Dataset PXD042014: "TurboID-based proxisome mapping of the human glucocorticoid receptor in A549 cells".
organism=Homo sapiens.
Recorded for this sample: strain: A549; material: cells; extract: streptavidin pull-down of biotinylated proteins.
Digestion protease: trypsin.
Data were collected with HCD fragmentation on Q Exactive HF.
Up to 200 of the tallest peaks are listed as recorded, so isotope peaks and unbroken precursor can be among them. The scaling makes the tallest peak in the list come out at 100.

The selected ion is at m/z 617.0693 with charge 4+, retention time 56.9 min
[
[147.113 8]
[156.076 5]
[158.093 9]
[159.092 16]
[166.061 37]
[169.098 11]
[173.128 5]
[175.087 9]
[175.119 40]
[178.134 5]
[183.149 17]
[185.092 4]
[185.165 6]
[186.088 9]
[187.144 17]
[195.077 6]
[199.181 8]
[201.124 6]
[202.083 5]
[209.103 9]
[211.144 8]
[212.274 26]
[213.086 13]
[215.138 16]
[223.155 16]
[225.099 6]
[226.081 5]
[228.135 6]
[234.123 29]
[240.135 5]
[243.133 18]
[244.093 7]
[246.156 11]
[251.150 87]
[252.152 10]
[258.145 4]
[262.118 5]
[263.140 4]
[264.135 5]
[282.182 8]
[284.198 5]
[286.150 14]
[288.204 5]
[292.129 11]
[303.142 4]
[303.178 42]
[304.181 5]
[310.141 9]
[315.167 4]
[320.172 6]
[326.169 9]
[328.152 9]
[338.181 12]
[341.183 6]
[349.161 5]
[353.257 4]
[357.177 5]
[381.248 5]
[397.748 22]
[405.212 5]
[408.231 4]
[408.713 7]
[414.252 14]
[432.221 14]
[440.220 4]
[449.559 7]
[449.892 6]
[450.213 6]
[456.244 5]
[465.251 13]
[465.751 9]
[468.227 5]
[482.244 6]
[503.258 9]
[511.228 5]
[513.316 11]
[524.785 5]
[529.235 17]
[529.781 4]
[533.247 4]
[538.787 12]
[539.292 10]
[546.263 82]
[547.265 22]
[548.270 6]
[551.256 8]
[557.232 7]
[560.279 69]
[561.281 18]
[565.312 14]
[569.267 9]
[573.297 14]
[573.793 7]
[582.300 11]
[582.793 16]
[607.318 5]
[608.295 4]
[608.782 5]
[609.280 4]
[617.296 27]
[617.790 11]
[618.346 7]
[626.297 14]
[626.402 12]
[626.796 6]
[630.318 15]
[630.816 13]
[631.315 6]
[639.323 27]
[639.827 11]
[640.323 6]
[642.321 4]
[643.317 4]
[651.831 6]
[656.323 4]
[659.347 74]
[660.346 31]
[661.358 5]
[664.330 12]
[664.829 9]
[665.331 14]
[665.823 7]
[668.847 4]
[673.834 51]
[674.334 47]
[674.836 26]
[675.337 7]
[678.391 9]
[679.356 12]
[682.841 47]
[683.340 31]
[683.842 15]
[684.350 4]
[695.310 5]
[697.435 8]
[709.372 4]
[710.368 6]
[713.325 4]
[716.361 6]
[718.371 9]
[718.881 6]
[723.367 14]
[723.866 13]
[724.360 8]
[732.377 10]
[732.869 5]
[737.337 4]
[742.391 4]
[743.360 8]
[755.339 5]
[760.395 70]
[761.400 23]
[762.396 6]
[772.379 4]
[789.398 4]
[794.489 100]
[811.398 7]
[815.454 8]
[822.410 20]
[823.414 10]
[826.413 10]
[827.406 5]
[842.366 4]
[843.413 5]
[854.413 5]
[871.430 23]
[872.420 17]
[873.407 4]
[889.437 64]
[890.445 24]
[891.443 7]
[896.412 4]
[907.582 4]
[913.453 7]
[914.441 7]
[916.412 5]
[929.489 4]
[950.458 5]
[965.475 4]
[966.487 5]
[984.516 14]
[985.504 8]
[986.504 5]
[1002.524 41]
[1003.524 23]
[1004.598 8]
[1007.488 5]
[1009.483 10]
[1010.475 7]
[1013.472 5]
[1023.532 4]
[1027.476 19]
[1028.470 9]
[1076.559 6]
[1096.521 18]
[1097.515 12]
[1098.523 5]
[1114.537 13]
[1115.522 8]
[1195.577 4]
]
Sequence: IHSINLHNFSNSVLETLNEQR
How sure: 0.99
PTMs: none | Molecular formula: C106H169N33O35 | Monoisotopic mass: 2464.2459 Da | Mass error: +0.9 ppm | Share of listed intensity explained: 56% | Backbone bonds with an ion: 18 of 20 | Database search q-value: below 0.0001 | From protein: Zinc finger and BTB domain-containing protein 20 (ZBTB20, Q9HC78) | Species: Homo sapiens
Fragment matches: y1-NH3 158.093; internal-SI-CO 173.128; y1 175.119; internal-TL-CO 187.144; internal-SI 201.124; internal-SN 202.083; internal-TL 215.138; a2 223.155; internal-HS 225.099; internal-NE-H2O 226.081; internal-IN 228.135; internal-NF-CO 234.123; internal-LE 243.133; internal-NE 244.093; b2 251.150; b2 isotope 252.152; internal-NF 262.118; y2-NH3 286.150; y2 303.178; y2 isotope 304.181; internal-SIN 315.167; b3-H2O 320.172; b3 338.181; internal-LNE 357.177; b7 2+ 408.231; y3 432.221; b8-H2O 2+ 456.244; b8 2+ 465.251; b8 2+ isotope 465.751; y4-NH3 529.235; b9-H2O 2+ 529.781; b9 2+ 538.787; b9 2+ isotope 539.292; y4 546.263; y4 isotope 547.265; y4 2nd isotope 548.270; b5 565.312; b10-H2O 2+ 573.297; b10-H2O 2+ isotope 573.793; b10 2+ 582.300; b11-H2O 2+ 630.318; b11-H2O 2+ isotope 630.816; b11-H2O 2+ 2nd isotope 631.315; b11 2+ 639.323; b11 2+ isotope 639.827; b11 2+ 2nd isotope 640.323; y5-NH3 642.321; y11-NH3 2+ 643.317; y11 2+ 651.831; y5 659.347; y5 isotope 660.346; b6-NH3 661.358; b12-H2O 2+ 673.834; b12-H2O 2+ isotope 674.334; b12-H2O 2+ 2nd isotope 674.836; b12-H2O 2+ 3rd isotope 675.337; b6 678.391; b12 2+ 682.841; b12 2+ isotope 683.340; b12 2+ 2nd isotope 683.842; b12 2+ 3rd isotope 684.350; b13-H2O 2+ 723.367; b13-H2O 2+ isotope 723.866; b13 2+ 732.377; y6-H2O 742.391; y6-NH3 743.360; y6 760.395; y6 isotope 761.400; b7 815.454; y7-H2O 871.430; y7-NH3 872.420; y7 889.437; y7 isotope 890.445; y7 2nd isotope 891.443; b8 929.489; y8-H2O 984.516; y8-NH3 985.504; y8-NH3 isotope 986.504; y8 1002.524; y8 isotope 1003.524; b9 1076.559